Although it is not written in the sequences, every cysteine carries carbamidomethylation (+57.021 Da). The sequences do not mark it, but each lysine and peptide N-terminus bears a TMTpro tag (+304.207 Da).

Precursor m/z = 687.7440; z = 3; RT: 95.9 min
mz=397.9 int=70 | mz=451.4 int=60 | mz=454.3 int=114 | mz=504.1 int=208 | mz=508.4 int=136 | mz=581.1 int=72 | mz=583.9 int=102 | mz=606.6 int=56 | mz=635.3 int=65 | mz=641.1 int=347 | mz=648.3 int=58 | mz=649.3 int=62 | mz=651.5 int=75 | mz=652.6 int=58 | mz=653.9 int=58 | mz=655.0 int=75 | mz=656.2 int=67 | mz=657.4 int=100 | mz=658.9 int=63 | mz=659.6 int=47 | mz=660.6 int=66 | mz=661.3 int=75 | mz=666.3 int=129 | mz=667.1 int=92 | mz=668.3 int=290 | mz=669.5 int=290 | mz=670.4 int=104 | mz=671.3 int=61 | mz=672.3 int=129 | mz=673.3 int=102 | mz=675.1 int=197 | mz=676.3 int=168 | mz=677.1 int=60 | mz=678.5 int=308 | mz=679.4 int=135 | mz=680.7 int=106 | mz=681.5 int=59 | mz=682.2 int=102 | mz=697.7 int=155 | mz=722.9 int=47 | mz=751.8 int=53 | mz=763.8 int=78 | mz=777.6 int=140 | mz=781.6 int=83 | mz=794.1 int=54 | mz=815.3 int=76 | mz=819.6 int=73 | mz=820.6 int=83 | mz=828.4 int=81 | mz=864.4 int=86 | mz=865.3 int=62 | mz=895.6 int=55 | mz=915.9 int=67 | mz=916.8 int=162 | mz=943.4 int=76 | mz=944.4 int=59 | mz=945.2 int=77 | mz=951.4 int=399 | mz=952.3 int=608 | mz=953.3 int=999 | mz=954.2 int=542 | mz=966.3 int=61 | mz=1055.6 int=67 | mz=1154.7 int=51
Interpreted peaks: 451.4 -> y1, 508.4 -> y2, 668.3 -> y3, 781.6 -> y4, 895.6 -> y5, 1055.6 -> y6, 1154.7 -> y7, 454.3 -> b3^2, 504.1 -> b4^2, 583.9 -> b5^2, 641.1 -> b6^2, 697.7 -> b7^2, 777.6 -> b8^2
Peptide call: KGIVCNLCGK
Estimated probability: 99%
Formula: C71[13C]21H160N18[15N]6O23S2
Theoretical neutral mass: 2060.2056 Da
Error: +2.2 ppm
Bond coverage: 7 of 9
Species: Homo sapiens
Precursor neutral mass: 2060.210 Da
Residues whose order the peaks leave open: K1-I3

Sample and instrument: The sample under study is from Homo sapiens. The sample: strain: HEK293A; material: cells; extract: streptavidin pulldown of biotinylated proteins; multiplexed conditions: Galphaq(Q209L)-TurboID, Galphaq(wild type)-TurboID, TurboID-CaaX control. The enzyme used for digestion was trypsin. Fragmentation was carried out by CID, with Orbitrap Fusion as the instrument. The fragment scans are low resolution (about ±0.5 m/z).